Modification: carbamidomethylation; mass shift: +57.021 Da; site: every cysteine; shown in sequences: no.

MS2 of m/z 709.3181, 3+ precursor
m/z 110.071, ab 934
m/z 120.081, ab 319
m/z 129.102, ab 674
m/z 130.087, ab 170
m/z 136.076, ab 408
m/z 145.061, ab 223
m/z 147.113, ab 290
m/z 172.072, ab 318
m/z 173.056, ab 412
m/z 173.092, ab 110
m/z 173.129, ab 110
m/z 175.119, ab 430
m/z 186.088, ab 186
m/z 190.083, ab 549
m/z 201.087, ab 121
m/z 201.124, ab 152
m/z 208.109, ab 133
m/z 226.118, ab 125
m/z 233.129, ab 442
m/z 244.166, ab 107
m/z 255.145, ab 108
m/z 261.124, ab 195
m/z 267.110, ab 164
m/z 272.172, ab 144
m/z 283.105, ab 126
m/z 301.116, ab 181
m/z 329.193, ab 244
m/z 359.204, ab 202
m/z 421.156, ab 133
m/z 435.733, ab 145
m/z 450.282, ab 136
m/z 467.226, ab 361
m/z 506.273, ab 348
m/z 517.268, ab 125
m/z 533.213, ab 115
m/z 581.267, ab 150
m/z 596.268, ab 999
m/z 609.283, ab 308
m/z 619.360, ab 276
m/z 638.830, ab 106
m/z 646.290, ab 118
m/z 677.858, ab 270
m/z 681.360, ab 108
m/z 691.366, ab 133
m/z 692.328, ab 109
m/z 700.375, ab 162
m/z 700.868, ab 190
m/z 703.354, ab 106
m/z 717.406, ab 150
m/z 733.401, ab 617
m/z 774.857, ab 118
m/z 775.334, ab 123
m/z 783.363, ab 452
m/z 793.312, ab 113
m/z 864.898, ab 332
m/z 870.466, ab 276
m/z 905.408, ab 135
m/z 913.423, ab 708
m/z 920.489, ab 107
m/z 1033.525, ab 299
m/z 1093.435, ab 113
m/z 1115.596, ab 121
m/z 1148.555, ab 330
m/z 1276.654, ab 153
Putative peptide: DGQPYCEKDYHNLFSPR
Est. probability: 99%
Elemental formula: C93H132N26O30S
Calculated monoisotopic mass: 2124.9323 Da
Matched intensity: 58%
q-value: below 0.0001
Protein's organism: Homo sapiens
Measured neutral mass: 2124.932 Da
Order not fixed by the main ion series: D1-G2
Fragment assignments:
m/z 110.071, ab 934, label H immonium
m/z 120.081, ab 319, label F immonium
m/z 129.102, ab 674, label ?
m/z 130.087, ab 170, label ?
m/z 136.076, ab 408, label Y immonium
m/z 145.061, ab 223, label a2
m/z 147.113, ab 290, label ?
m/z 172.072, ab 318, label ?
m/z 173.056, ab 412, label b2
m/z 173.092, ab 110, label ?
m/z 173.129, ab 110, label ?
m/z 175.119, ab 430, label y1
m/z 186.088, ab 186, label internal-GQ
m/z 190.083, ab 549, label ?
m/z 201.087, ab 121, label ?
m/z 201.124, ab 152, label ?
m/z 208.109, ab 133, label ?
m/z 226.118, ab 125, label internal-QP
m/z 233.129, ab 442, label internal-PY-CO
m/z 244.166, ab 107, label ?
m/z 255.145, ab 108, label y2-NH3
m/z 261.124, ab 195, label internal-PY
m/z 267.110, ab 164, label ?
m/z 272.172, ab 144, label y2
m/z 283.105, ab 126, label b3-H2O
m/z 301.116, ab 181, label b3
m/z 329.193, ab 244, label ?
m/z 359.204, ab 202, label y3
m/z 421.156, ab 133, label internal-PYC
m/z 435.733, ab 145, label y7²⁺
m/z 450.282, ab 136, label ?
m/z 467.226, ab 361, label ?
m/z 506.273, ab 348, label y4
m/z 517.268, ab 125, label y8²⁺
m/z 533.213, ab 115, label ?
m/z 581.267, ab 150, label ?
m/z 596.268, ab 999, label ?
m/z 609.283, ab 308, label y14³⁺
m/z 619.360, ab 276, label y5
m/z 638.830, ab 106, label y10²⁺
m/z 646.290, ab 118, label ?
m/z 677.858, ab 270, label ?
m/z 681.360, ab 108, label ?
m/z 691.366, ab 133, label ?
m/z 692.328, ab 109, label ?
m/z 700.375, ab 162, label ?
m/z 700.868, ab 190, label ?
m/z 703.354, ab 106, label y11²⁺
m/z 717.406, ab 150, label ?
m/z 733.401, ab 617, label y6
m/z 774.857, ab 118, label y12-NH3²⁺
m/z 775.334, ab 123, label ?
m/z 783.363, ab 452, label y12²⁺
m/z 793.312, ab 113, label ?
m/z 864.898, ab 332, label y13²⁺
m/z 870.466, ab 276, label y7
m/z 905.408, ab 135, label ?
m/z 913.423, ab 708, label y14²⁺
m/z 920.489, ab 107, label ?
m/z 1033.525, ab 299, label y8
m/z 1093.435, ab 113, label b9
m/z 1115.596, ab 121, label ?
m/z 1148.555, ab 330, label y9
m/z 1276.654, ab 153, label y10

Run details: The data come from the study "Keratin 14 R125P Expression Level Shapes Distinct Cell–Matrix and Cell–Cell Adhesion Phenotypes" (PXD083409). The sample originates from Homo sapiens. Conditions of this sample: material: integrin adhesion complexes from keratinocytes; time: 72 h culture; extract: DTBP-crosslinked integrin adhesion complex isolation, in-gel trypsin digestion. enzyme=trypsin. Spectra were acquired on Q Exactive HF.